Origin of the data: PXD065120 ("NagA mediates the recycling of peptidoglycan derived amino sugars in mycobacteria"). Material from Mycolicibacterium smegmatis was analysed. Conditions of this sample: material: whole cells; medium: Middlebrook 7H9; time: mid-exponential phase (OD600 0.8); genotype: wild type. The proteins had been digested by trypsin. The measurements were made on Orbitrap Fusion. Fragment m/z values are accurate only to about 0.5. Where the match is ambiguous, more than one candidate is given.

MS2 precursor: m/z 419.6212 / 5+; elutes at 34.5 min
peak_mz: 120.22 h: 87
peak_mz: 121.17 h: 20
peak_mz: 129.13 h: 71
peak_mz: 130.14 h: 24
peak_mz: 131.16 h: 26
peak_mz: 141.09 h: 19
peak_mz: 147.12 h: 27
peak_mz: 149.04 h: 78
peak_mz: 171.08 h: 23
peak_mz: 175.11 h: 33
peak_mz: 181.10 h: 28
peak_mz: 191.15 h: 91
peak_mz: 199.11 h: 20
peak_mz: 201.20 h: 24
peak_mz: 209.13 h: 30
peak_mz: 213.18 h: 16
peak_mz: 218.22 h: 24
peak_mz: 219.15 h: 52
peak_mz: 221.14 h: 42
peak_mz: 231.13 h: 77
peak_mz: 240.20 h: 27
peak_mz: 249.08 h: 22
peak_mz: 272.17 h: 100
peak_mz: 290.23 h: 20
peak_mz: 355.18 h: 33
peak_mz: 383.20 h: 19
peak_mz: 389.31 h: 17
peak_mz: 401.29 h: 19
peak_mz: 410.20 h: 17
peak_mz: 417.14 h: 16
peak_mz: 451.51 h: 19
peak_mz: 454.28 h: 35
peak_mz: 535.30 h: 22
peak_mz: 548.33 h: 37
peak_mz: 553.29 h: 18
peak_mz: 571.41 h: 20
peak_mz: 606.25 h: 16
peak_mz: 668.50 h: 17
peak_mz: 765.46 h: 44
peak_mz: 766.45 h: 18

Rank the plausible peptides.
AFAPTFAASAEKHPDVVHAK, very high, 99%

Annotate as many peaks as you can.
147.12 is y1; 218.22 is y2; 355.18 is y3; 454.28 is y4; 553.29 is y5; 668.50 is y6; 765.46 is y7; 383.20 is y7²⁺; 219.15 is b2; 290.23 is b3; 129.13 is y1-H2O; 535.30 is y5-H2O; 571.41 is y10-H2O²⁺; 272.17 is b3-H2O; 191.15 is a2; 201.20 is y2-NH3 or b2-H2O; 120.22 is immonium F; 766.45 is y7 M+1